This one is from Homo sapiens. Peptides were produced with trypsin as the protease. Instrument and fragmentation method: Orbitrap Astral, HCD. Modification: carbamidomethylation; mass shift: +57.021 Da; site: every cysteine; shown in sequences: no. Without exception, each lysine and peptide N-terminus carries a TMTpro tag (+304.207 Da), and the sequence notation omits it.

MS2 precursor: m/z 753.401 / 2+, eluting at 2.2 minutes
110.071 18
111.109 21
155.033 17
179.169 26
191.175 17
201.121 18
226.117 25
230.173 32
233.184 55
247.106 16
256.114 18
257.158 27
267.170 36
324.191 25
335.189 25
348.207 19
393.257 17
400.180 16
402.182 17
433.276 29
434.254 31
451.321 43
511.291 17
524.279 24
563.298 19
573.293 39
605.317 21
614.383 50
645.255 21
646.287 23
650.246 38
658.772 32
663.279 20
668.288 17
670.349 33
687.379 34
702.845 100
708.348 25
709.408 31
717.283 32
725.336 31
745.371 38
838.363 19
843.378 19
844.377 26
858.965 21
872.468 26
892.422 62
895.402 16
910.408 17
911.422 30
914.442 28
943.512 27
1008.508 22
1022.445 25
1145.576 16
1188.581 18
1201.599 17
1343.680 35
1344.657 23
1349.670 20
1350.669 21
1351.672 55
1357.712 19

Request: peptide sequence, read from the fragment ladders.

Precursor m/z = 753.401, charge = 2+, neutral mass = 1504.787 Da.

y fragments, read from the C-terminus, starting with one water and one proton (19.018):
y1 451.321: +432.303 = K(+304.21)
y2 614.383: +163.062 = Y
y4 872.468: +258.085 = tentatively E + E
y5 943.512: +71.044 = A
Between the last y ion and the whole peptide (MH+): 562.28 = tentatively E + E, after taking off the terminal +304.21

b series, read from the N-terminus, starting from a proton (1.007):
b1 434.254: +433.247 = E with the terminal +304.21
b2 563.298: +129.044 = E
b? 892.422: +329.124 = an open gap
Delta mass, final b ion to full peptide (MH+ minus water): 595.36 = a gap that fits K(+304.21) + Y (order open)

Putting the steps together: EEA{258.085}YK. This is not a full sequence.

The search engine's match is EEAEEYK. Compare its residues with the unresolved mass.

- EE: calculated 258.085, observed 258.085
Calculated mass 1504.791 Da; observed 1504.787 Da.

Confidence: probable
Fragment matches: [(892.422, "b5"), (614.383, "y2"), (451.321, "y1"), (745.371, "b4-H2O"), (434.254, "b1"), (943.512, "y5"), (872.468, "y4"), (563.298, "b2")]